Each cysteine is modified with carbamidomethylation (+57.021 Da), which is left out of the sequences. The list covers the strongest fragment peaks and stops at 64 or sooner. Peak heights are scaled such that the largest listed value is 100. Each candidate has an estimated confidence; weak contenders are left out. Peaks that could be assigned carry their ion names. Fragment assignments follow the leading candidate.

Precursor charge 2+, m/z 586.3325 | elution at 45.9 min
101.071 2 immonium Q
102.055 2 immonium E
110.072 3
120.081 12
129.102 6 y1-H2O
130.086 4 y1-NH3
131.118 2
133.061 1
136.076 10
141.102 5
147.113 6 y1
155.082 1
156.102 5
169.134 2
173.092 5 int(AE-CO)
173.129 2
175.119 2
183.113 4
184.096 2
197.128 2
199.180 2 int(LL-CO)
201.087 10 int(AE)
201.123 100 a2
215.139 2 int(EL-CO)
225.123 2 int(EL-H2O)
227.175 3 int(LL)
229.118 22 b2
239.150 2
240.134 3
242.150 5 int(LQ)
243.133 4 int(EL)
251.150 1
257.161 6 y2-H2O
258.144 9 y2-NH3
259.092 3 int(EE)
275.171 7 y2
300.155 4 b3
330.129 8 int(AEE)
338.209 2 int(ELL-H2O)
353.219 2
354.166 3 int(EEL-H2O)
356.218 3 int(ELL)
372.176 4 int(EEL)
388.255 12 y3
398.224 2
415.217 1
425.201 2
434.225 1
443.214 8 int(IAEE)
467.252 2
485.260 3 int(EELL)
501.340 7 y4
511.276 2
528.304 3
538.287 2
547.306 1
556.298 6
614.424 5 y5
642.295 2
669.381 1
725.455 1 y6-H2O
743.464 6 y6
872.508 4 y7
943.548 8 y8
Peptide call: DIAEELLLQK (0.99)
PTMs: none
Elemental formula: C52H90N12O18
Bonds covered: 8 of 9
Protein: Regulator of G-protein signaling 22 (RGS22, Q8NE09)
Organism: Homo sapiens
Residues whose order the peaks leave open: D1-I2

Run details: Taxonomy: Homo sapiens. Sample details: material: ejaculated spermatozoa. Digestion enzyme: trypsin. Fragmentation = HCD.